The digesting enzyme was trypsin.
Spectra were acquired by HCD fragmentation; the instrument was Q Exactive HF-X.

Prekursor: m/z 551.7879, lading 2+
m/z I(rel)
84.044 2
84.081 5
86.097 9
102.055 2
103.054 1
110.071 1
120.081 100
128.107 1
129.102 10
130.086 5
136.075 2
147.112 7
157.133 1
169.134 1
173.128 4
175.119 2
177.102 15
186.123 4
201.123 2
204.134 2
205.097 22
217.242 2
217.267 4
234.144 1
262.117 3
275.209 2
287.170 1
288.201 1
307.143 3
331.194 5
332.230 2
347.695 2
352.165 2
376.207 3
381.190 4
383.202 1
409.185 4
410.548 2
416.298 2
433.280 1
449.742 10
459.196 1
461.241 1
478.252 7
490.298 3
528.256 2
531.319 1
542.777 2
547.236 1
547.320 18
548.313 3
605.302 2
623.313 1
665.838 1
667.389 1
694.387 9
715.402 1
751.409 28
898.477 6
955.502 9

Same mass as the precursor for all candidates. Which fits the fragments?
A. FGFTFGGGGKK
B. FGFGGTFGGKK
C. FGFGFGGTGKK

Choose C, FGFGFGGTGKK. The counts of b and y ions that match are 11 for A, 14 for B and 17 for C.

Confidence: 0.99
What each peak is: 120.081 (F immonium), 751.409 (y8), 205.097 (b2), 547.320 (y6), 177.102 (a2), 129.102 (y1-H2O), 449.742 (y9++), 694.387 (y7), 955.502 (y10), 478.252 (y10++), 147.112 (y1), 898.477 (y9), 84.081 (K-NH3 immonium), 130.086 (y1-NH3), 186.123 (internal GK), 409.185 (b4), 381.190 (a4), 376.207 (y8++), 262.117 (internal GFG), 490.298 (y5), 347.695 (y7++), 332.230 (y3), 352.165 (b3), 542.777 (precursor-H2O++), 275.209 (y2), 433.280 (y4), 287.170 (internal TGK)